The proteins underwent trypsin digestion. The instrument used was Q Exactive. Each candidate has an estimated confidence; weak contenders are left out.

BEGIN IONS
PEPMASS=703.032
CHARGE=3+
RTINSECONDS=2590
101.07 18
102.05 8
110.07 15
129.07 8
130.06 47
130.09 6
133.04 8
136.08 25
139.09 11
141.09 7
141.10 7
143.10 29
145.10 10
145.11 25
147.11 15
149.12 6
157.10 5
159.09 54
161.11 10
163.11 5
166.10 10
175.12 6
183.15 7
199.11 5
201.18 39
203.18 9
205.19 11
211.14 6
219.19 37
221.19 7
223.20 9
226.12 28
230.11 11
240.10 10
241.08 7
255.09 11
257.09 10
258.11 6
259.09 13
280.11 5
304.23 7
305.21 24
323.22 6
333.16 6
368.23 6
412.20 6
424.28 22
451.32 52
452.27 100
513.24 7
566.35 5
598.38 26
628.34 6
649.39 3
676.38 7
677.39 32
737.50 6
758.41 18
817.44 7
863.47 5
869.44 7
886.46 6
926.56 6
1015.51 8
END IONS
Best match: (itraq8)-FPQWTQEQC(cam)FK(itraq8) (confident, 99%)
Mods: an iTRAQ 8-plex tag on the N-terminus, carbamidomethylation on C9 and an iTRAQ 8-plex tag on K11; Elemental formula: C83[13C]14H143N23[15N]2O25S; Explained intensity: 43%; Cleavages seen: 8 of 10; Protein match: Lysozyme g (lysg, B5AC75); Protein positions: 131-141; Neutral mass: 2106.074 Da
Fragment assignments: imm Q (101.07), imm E (102.05), imm C(cam) (133.04), imm W (159.09), cleaved tag (305.21), int. PQW (412.20), a1 (424.28), y1 (451.32), b1 (452.27), int. PQWT (513.24), y2 (598.38), a3 (649.39), b3 (677.39), y3 (758.41), b4 (863.47), y4-NH3 (869.44), y4 (886.46), y5 (1015.51)